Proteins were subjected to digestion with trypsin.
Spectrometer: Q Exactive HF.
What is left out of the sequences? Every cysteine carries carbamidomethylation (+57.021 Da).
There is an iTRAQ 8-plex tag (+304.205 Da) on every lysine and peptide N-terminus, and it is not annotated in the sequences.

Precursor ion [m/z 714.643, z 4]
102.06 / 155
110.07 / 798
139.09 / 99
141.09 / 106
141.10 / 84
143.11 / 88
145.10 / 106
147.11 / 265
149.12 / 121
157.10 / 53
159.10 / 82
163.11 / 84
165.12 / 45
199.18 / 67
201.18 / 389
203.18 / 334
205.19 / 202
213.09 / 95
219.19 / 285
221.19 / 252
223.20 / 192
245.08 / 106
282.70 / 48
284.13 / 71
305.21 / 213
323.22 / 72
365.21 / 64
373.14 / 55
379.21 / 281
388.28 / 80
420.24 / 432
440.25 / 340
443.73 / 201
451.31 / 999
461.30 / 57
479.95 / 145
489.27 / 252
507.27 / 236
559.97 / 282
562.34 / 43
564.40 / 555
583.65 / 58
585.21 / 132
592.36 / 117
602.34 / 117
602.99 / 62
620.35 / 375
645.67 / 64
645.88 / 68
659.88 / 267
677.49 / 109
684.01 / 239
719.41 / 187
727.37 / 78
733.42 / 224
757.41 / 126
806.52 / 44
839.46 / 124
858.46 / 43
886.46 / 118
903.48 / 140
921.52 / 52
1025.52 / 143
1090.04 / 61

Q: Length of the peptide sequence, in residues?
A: Length: 17 residues.

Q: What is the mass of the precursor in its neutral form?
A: Applying (m/z − 1.00728) × 4 yields 2854.543 Da.

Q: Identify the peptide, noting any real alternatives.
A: DSLHEKFPDAGEDELLK, probability 99%

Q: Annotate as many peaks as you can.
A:
102.06: immonium E
110.07: immonium H
213.09: int. PD
282.70: y2²⁺
305.21: cleaved tag
373.14: int. DAGE
379.21: b4²⁺
420.24: b1
440.25: b6³⁺
443.73: b5²⁺
451.31: y1
489.27: b7³⁺
507.27: b2
559.97: b9³⁺
562.34: int. EK
564.40: y2
583.65: b10³⁺
585.21: int. PDAGED
592.36: a3
602.34: b3-H2O
620.35: b3
645.67: b12³⁺
659.88: b6²⁺
677.49: y3
684.01: b13³⁺
733.42: b7²⁺
757.41: b4
806.52: y4
839.46: b9²⁺
858.46: a5
886.46: b5
903.48: b11²⁺
1025.52: b13²⁺
1090.04: b14²⁺

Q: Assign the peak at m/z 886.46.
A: Identity of m/z 886.46: b5 - the first 5 residues (DSLHE), charge 1+.

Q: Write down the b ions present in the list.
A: b1, b2, b3, b4, b5, b6, b7, b9, b10, b11, b12, b13 and b14.